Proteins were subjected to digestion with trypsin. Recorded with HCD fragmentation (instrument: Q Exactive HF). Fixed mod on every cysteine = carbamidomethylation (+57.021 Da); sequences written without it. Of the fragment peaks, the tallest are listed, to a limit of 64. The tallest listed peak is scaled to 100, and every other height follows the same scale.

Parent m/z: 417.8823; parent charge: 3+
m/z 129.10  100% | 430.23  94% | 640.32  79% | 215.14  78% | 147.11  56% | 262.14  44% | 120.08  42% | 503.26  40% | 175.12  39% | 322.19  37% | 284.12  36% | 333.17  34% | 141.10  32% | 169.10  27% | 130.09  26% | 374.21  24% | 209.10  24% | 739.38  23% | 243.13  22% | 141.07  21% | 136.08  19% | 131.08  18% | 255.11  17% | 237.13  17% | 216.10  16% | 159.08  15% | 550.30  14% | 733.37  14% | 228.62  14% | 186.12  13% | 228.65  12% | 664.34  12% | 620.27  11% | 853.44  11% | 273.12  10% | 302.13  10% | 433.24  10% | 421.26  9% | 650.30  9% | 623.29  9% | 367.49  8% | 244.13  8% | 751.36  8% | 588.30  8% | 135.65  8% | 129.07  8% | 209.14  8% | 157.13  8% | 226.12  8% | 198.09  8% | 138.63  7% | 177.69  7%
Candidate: IAHVENSAPADK 99%
Mods: none
Chemical formula: C53H86N16O19
Theoretical neutral mass: 1250.6255 Da
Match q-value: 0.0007
Precursor neutral mass: 1250.625 Da
Order not fixed by the main ion series: I1-H3
Annotated peaks:
- 147.11: y1+
- 262.14: y2+
- 333.17: y3+
- 430.23: y4+
- 588.30: y6+
- 322.19: b3+
- 421.26: b4+
- 550.30: b5+
- 664.34: b6+
- 751.36: b7+
- 129.10: y1-H2O+
- 130.09: y1-NH3+
- 244.13: y2-H2O+
- 733.37: b7-H2O+
- 157.13: a2+
- 284.12: internal PAD